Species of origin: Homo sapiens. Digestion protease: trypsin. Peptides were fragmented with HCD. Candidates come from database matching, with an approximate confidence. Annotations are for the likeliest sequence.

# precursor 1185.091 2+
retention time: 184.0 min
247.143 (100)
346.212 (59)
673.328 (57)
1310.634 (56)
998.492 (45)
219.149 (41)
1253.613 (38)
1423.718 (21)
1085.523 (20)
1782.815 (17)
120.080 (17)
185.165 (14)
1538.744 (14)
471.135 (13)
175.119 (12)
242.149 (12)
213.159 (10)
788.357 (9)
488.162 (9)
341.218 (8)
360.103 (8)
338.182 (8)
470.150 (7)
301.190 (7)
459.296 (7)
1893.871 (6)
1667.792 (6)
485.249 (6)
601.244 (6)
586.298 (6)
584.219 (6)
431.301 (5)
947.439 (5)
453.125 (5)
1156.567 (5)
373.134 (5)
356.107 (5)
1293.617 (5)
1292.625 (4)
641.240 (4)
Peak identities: {"imm F": 120.08, "y1": 175.12, "int. VI-CO": 185.17, "int. VI": 213.16, "a2": 219.15, "int. IQ": 242.15, "b2": 247.14, "y2": 338.18, "int. VIQ": 341.22, "b3": 346.21, "int. N(deam)ED": 360.10, "int. QN(deam)E": 373.13, "a4": 431.30, "b4": 459.30, "y3": 485.25, "int. QN(deam)ED": 488.16, "y4": 586.30, "y5": 673.33, "y6": 788.36, "y8": 998.49, "y9": 1085.52, "y10": 1156.57, "y11": 1253.61, "y12-H2O": 1292.63, "y12-NH3": 1293.62, "y12": 1310.63, "y13": 1423.72, "y14": 1538.74, "y15": 1667.79, "y16": 1782.82}
Suggested sequence: FVVIQN(deam)EDLGPASPLDSTFYR 98%
Modified residues: deamidation on N6; Monoisotopic mass: 2368.1587 Da; Explained intensity: 91%; Bond coverage: 18 of 20; Source protein: Receptor tyrosine-protein kinase erbB-2 (ERBB2, P04626); Observed mass: 2368.167 Da